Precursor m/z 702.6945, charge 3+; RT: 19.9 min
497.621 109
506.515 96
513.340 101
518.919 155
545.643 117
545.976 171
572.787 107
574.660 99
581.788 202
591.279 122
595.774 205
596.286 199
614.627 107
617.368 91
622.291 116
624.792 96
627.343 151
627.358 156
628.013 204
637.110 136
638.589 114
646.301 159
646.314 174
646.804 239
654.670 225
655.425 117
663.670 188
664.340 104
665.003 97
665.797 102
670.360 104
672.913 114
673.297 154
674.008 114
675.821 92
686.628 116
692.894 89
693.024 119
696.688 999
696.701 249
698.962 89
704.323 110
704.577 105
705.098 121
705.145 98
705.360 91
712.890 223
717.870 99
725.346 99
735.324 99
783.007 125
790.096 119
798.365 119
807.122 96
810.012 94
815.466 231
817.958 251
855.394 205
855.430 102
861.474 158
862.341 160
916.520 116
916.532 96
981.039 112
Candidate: (pyro)-QDSASPIRNTHTGQVRGSLV
Chance of being right: 90%
PTMs: cyclisation to pyroglutamate on the N-terminus
Elemental formula: C87H144N30O31
Theoretical neutral mass: 2105.0614 Da
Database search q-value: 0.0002
From protein: Pyrethroid hydrolase Ces2e (Ces2e, Q8BK48)
Position in protein: 27-46
Taxon: Mus musculus
Measured neutral mass: 2105.062 Da
Assigned peaks:
- y8, 815.466
- y9, 916.520
- y13^2, 712.890
- y15^2, 817.958
- y16^2, 861.474
- y18^3, 627.343
- b11^2, 595.774
- b12^2, 646.301
- precursor-H2O^3, 696.688
- b12^2 13C, 646.804

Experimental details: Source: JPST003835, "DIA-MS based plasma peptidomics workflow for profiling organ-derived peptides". Sample origin: Mus musculus. Note that the peptides were measured with no protease digestion. What were the spectra measured on? timsTOF HT.